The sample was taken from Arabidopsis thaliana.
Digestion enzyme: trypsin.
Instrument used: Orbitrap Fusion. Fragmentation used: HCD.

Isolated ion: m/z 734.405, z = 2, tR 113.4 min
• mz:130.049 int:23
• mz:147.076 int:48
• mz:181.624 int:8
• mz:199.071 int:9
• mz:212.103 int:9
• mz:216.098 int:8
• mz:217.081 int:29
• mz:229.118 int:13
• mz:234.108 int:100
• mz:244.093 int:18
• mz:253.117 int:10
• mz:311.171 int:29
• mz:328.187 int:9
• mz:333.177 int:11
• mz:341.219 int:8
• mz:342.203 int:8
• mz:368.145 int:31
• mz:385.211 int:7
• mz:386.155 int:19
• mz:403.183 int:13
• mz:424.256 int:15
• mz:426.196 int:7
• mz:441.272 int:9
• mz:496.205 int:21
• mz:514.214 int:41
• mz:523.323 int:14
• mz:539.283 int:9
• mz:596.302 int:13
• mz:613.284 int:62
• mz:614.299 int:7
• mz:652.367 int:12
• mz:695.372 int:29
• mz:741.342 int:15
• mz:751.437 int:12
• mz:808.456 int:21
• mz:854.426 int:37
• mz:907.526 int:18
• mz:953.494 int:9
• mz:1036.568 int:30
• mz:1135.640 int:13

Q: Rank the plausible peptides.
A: VGLDPNVLVEVVSQ 99%

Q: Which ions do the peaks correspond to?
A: 147.076 is y1; 234.108 is y2; 333.177 is y3; 385.211 is b4; 596.302 is b6; 695.372 is b7; 808.456 is b8; 907.526 is b9; 1036.568 is b10; 1135.640 is b11; 130.049 is y1-NH3; 216.098 is y2-H2O; 217.081 is y2-NH3; 212.103 is int(PN); 229.118 is int(LD); 311.171 is int(PNV); 328.187 is int(VEV); 342.203 is int(LVE); 424.256 is int(PNVL); 426.196 is int(DPNV); 441.272 is int(VLVE); 523.323 is int(PNVLV); 652.367 is int(PNVLVE)

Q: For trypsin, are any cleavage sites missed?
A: None were missed.

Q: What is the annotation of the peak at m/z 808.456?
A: Peak m/z 808.456 -> b8: the first 8 residues (VGLDPNVL), charge 1+.

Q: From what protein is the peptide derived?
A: Glyoxylate/succinic semialdehyde reductase 2, chloroplastic (GLYR2, F4I907), residues 260 to 273 (other genes whose proteins hold it: 2).